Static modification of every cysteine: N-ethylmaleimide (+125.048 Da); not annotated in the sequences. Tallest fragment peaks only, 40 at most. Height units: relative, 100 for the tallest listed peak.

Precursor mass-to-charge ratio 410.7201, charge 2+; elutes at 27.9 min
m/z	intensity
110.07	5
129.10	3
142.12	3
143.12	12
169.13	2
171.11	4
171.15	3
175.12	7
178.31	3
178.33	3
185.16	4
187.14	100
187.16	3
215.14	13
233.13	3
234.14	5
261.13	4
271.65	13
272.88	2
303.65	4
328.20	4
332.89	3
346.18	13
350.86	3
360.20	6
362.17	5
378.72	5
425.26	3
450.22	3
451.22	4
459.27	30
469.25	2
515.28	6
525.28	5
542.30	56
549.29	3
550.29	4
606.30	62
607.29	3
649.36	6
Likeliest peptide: TIM(ox)LGNR
Probability correct: 95%
Runners-up: none found
PTMs: oxidation on M3
Calculated monoisotopic mass: 819.4273 Da
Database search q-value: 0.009
Ion assignments: {"143.12": "int. LG-CO", "171.11": "int. LG", "175.12": "y1", "187.14": "a2", "215.14": "b2", "233.13": "int. IM(ox)-CO", "261.13": "int. IM(ox)", "271.65": "y5-CH4SO 2+", "303.65": "y5 2+", "328.20": "y6-CH4SO 2+", "346.18": "y3", "360.20": "y6 2+", "362.17": "b3", "378.72": "prec-CH4SO 2+", "459.27": "y4", "542.30": "y5-CH4SO", "606.30": "y5"}

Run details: Organisms in this study: Yarrowia lipolytica and Rhodotorula toruloides. Recorded for this sample: strain: IFO0880; material: cells; method: label-free data-dependent acquisition, Orbitrap Fusion Lumos. Digest: trypsin. Acquired with HCD fragmentation.